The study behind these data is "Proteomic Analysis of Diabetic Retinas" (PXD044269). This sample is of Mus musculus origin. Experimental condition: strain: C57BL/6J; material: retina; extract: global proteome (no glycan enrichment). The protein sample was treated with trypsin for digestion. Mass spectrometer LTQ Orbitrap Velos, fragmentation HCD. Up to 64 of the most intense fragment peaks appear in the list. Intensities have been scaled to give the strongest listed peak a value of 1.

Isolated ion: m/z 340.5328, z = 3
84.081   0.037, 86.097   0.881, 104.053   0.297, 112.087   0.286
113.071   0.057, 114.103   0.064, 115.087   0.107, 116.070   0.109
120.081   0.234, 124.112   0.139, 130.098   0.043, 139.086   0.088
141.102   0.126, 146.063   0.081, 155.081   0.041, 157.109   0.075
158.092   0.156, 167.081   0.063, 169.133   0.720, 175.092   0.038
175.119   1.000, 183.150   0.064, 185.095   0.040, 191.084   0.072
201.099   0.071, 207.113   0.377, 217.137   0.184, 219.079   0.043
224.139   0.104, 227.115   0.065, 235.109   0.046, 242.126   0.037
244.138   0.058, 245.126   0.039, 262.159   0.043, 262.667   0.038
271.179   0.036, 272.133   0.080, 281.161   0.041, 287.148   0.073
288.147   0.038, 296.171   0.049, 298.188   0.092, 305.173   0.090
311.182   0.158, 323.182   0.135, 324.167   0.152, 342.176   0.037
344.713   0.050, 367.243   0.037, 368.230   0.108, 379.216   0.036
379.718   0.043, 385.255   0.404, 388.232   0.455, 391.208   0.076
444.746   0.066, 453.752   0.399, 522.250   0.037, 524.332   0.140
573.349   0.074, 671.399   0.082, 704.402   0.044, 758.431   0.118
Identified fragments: 175.119 y1+ | 385.255 y3+ | 271.179 y4++ | 344.713 y5++ | 388.232 y6++ | 453.752 y7++ | 157.109 y1-H2O+ | 158.092 y1-NH3+ | 367.243 y3-H2O+ | 368.230 y3-NH3+ | 524.332 y4-NH3+ | 262.667 y4-NH3++ | 671.399 y5-NH3+ | 758.431 y6-NH3+ | 379.718 y6-NH3++ | 444.746 y7-H2O++ | 217.137 a2+ | 191.084 MS-CO internal | 207.113 SF-CO internal | 219.079 MS internal | 235.109 SF internal | 391.208 SFR internal | 522.250 MSFR internal | 86.097 immonium L/I | 104.053 immonium M | 112.087 immonium R-NH3 | 120.081 immonium F
Peptide: LMSFRPIR
Reliability: 99%
Next best: n/a
PTMs: none
Chemical formula: C46H78N14O10S
Calculated monoisotopic mass: 1018.5746 Da
Explained intensity: 63%
Cleavages seen: 6 of 7
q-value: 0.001
Protein match: Beta-crystallin B1 (Crybb1, Q9WVJ5)